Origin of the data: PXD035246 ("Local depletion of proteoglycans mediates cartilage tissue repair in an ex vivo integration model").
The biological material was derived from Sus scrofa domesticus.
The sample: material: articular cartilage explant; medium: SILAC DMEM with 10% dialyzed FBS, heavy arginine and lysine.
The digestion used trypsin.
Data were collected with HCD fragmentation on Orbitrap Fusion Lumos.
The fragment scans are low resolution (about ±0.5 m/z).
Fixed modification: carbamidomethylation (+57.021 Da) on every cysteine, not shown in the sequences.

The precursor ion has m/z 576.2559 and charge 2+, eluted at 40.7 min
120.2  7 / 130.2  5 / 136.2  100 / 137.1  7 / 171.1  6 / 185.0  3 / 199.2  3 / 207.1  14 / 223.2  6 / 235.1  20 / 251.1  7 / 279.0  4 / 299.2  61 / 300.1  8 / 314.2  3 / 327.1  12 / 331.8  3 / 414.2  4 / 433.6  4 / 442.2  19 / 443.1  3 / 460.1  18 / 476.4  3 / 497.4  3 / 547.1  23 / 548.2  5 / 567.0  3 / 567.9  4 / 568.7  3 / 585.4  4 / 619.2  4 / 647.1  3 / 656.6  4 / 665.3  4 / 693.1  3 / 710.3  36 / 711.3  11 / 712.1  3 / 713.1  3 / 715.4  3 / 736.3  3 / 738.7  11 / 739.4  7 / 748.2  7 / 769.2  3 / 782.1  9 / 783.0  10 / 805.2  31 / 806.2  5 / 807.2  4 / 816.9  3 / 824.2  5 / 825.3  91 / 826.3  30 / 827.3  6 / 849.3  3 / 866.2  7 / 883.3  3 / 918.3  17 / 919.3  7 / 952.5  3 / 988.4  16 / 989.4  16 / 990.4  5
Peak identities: 185.0 [y1]; 299.2 [a2]; 314.2 [y2-H2O]; 327.1 [b2]; 414.2 [a3]; 442.2 [b3]; 460.1 [y4]; 547.1 [y5]; 548.2 [y5 isotope]; 710.3 [y6]; 711.3 [y6 isotope]; 825.3 [y7]; 826.3 [y7 isotope]; 988.4 [y8]
Leading candidate: YYDYSGAFR[+10.0083] [99%]
Share of listed intensity explained: 45%
Cleavages seen: 6 of 8
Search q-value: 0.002
Protein: Melanotransferrin (MELTF, A0A8D1ED81)
Residues the ladder does not order: G6-F8